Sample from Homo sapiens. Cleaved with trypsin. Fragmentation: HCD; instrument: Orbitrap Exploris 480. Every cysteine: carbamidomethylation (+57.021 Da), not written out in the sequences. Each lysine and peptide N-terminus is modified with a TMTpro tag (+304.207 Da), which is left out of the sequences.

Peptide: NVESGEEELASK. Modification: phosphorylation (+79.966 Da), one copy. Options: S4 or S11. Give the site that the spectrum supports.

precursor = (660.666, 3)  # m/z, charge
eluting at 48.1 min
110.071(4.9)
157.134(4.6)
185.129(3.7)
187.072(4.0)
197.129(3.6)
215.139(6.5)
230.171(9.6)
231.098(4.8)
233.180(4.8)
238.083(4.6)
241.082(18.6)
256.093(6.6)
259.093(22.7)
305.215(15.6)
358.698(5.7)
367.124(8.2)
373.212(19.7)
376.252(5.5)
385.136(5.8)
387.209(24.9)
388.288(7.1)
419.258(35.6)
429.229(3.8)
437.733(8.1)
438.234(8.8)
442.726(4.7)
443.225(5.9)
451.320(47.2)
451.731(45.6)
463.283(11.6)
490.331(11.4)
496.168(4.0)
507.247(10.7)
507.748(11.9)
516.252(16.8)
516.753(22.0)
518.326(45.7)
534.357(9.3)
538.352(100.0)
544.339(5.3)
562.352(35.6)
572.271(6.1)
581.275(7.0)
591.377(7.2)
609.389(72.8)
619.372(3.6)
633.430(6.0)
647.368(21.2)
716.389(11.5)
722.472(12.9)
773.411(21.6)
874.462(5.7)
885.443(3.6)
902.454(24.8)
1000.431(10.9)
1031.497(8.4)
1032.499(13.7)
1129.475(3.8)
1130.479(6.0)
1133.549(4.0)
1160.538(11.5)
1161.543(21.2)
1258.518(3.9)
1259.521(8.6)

So it is S4: NVES(ph)GEEELASK. The ions y2 at 538.352, y3 at 609.389 and y4 at 722.472 fit S4 and not S11.

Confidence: 0.99
Identified fragments: 157.134 = internal-LA-CO | 185.129 = internal-LA | 187.072 = internal-GE | 231.098 = internal-EE-CO | 241.082 = internal-EE-H2O | 259.093 = internal-EE | 305.215 = whole tag | 419.258 = b1 | 451.320 = y1 | 490.331 = a2 | 518.326 = b2 | 538.352 = y2 | 591.377 = y3-H2O | 609.389 = y3 | 619.372 = a3 | 647.368 = b3 | 716.389 = b4-H3PO4 | 722.472 = y4 | 773.411 = b5-H3PO4 | 902.454 = b6-H3PO4 | 1000.431 = b6 | 1031.497 = b7-H3PO4 | 1129.475 = b7 | 1160.538 = b8-H3PO4 | 1258.518 = b8